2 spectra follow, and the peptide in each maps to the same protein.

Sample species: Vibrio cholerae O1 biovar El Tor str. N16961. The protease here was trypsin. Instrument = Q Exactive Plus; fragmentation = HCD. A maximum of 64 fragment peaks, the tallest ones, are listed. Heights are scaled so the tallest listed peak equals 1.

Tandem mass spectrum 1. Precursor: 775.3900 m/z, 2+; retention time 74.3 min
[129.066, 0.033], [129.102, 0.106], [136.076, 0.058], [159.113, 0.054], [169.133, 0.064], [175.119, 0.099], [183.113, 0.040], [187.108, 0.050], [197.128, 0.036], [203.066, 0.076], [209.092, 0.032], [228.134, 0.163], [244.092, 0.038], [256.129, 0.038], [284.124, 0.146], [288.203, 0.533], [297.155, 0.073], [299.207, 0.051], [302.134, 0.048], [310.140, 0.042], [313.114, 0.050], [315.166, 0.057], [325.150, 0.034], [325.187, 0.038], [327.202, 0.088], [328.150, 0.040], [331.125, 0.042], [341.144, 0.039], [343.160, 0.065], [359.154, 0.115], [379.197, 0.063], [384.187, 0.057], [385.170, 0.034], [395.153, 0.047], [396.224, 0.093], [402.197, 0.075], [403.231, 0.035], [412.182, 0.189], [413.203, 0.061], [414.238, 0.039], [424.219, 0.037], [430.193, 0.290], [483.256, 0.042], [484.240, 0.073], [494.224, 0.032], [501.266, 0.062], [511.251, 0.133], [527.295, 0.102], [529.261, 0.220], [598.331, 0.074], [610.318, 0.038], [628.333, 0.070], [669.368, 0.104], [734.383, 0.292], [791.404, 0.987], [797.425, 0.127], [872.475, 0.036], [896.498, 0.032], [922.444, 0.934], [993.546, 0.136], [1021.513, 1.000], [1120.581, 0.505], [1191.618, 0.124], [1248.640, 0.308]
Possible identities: {"DSVGAVVMGPYADLR": "high"}
Peak labels:
- internal GA, 129.066
- immonium Y, 136.076
- internal SV-CO, 159.113
- y1, 175.119
- internal SV, 187.108
- b2, 203.066
- internal VGA, 228.134
- b3-H2O, 284.124
- y2, 288.203
- b3, 302.134
- internal SVGA, 315.166
- internal VGAV, 327.202
- b4-H2O, 341.144
- b4, 359.154
- a5, 402.197
- y3, 403.231
- b5-H2O, 412.182
- b5, 430.193
- a6, 501.266
- b6, 529.261
- b7-H2O, 610.318
- b7, 628.333
- y6, 734.383
- y7, 791.404
- y8, 922.444
- y9, 1021.513
- y10, 1120.581
- y11, 1191.618
- y12, 1248.640

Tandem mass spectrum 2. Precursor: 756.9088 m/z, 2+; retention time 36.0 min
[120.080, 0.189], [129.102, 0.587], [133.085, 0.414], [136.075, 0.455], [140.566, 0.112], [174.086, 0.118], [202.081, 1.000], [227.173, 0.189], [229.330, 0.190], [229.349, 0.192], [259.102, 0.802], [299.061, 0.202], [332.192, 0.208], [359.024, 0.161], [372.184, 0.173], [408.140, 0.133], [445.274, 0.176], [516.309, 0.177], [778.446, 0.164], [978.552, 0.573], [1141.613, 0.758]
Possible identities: {"NSGIYSIYVAIGQK": "high"}
Peak labels:
- y1-H2O, 129.102
- immonium Y, 136.075
- a2, 174.086
- b2, 202.081
- b3, 259.102
- y3, 332.192
- b4, 372.184
- y4, 445.274
- y5, 516.309
- y7, 778.446
- y9, 978.552
- y10, 1141.613

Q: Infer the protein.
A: ATP synthase subunit alpha (atpA, Q9KNH3).

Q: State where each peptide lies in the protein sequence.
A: DSVGAVVMGPYADLR (69-83), NSGIYSIYVAIGQK (188-201).

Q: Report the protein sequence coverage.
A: 29 of 513 residues, which is 6%.